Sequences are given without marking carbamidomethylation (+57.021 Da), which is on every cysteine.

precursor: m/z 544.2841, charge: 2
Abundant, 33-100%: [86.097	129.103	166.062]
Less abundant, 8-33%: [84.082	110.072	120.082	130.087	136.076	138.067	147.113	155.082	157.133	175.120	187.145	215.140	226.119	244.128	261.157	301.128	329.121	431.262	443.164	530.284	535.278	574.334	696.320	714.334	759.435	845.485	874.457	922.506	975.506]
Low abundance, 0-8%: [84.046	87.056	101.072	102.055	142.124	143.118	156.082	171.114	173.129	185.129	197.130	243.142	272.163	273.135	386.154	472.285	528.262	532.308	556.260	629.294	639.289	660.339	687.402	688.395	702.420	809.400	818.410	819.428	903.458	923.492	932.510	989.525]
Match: (fo)-HYGGLTGLNK [90%]
Modifications: formylation on the N-terminus | Residues whose order the peaks leave open: none
Assignments:
L/I immonium 86.097
b1 166.062
y1-18 129.103
y8 759.435
H immonium 110.072
precursor-18(2+) 535.278
y1 147.113
int LT 215.140
y2 261.157
K-17 immonium 84.082
int LT-28 187.145
Y immonium 136.076
b2 329.121
a2 301.128
y1-17 130.087
b7-18 696.320
b4 443.164
y9 922.506
y2-17 244.128
a1 138.067
b7 714.334
y4 431.262
int GL-28 143.118
N immonium 87.056
y5 532.308
int GL 171.114
b5 556.260
int LT-18 197.130
y7 702.420
a5 528.262
b6-18 639.289
int GLT 272.163
b8-18 809.400

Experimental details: The sample material stems from Homo sapiens. Conditions of this sample: material: kidney biopsy, formalin-fixed paraffin-embedded; clinical group: focal segmental glomerulosclerosis (children). Proteins were subjected to digestion with trypsin. Acquired on Q Exactive HF with HCD.